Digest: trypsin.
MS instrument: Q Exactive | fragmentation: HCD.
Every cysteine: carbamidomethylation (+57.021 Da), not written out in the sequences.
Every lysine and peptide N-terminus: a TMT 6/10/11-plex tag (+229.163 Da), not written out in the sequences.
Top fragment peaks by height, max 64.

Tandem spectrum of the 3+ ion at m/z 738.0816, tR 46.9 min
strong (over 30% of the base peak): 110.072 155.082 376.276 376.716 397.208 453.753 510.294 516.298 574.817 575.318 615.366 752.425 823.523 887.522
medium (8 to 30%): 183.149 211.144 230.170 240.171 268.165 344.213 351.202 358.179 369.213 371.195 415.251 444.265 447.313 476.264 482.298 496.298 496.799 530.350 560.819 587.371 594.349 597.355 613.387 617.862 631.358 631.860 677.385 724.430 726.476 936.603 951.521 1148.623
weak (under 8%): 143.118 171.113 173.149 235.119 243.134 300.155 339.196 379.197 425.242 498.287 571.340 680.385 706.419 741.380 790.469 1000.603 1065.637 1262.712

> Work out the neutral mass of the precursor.
The m/z less the proton mass (1.00728), all multiplied by 3, is 2211.223 Da.

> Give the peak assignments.
376.276  y1 +K
447.313  y2 +A
594.349  y3 +M(+15.99)
741.380  y4 +M(+15.99)
371.195  y4++
951.521  y6 +PL
476.264  y6++
344.213  b1 +N
415.251  b2 +A
516.298  b3 +T
615.366  b4 +V
752.425  b5 +H
376.716  b5++
425.242  b6++ +P
453.753  b7++ +G
510.294  b8++ +L
1148.623  b9 +E
574.817  b9++
631.358  b10++ +L
530.350  y3-CH4SO
677.385  y4-CH4SO
339.196  y4-CH4SO++
790.469  y5-CH4SO
887.522  y6-CH4SO
444.265  y6-CH4SO++
1000.603  y7-CH4SO
498.287  b3-H2O
597.355  b4-H2O
587.371  a4
724.430  a5
143.118  int(GL-CO)
155.082  int(PG)
171.113  int(GL)
183.149  int(LP-CO)
211.144  int(LP)
235.119  int(HP)
243.134  int(LE)
268.165  int(PGL)
300.155  int(GLE)
358.179  int(PLM(+15.99))
397.208  int(PGLE)
110.072  immonium H
230.170  tag ion
575.318  b9++ 13C
631.860  b10++ 13C

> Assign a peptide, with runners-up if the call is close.
NATVHPGLELPLM(+15.99)M(+15.99)AK
Conf.: 99%
Other possibilities: none in contention

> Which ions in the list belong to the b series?
b1, b2, b3, b4, b5, b6, b7, b8, b9 and b10.

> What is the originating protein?
Phosphoribosyl pyrophosphate synthase-associated protein 1 (Prpsap1, Q63468), residues 221 to 236.